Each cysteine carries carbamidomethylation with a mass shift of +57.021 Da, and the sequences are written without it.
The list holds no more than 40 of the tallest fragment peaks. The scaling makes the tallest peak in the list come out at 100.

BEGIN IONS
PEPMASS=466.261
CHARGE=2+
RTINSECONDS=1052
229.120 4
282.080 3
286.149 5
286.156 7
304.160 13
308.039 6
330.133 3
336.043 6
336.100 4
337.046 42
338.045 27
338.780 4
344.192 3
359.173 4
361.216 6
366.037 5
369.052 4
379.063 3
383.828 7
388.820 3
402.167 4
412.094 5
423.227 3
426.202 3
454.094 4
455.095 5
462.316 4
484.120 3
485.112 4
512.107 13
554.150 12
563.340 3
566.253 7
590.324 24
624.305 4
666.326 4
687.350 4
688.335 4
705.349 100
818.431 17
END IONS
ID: IIDGATVSR
Reliability: 0.99
Mods: none | Molecular formula: C39H70N12O14 | Matched intensity: 42% | Backbone bonds with an ion: 4 of 8 | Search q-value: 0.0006 | Source protein: Lipoamide acyltransferase component of branched-chain alpha-keto acid dehydrogenase complex, mitochondrial (DBT, P11181) | Location: 454-462 | Protein's organism: Bos taurus | Order taken from the database: G4-T6, V7-R9
Peak annotations:
- int. ID, 229.120
- y3-NH3, 344.192
- y3, 361.216
- y6, 590.324
- y7-H2O, 687.350
- y7-NH3, 688.335
- y7, 705.349
- y8, 818.431

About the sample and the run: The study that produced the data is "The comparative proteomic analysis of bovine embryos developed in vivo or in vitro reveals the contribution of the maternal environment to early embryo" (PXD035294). Source organism: Bos taurus. Peptides were generated by digestion with trypsin. Spectra were acquired on timsTOF.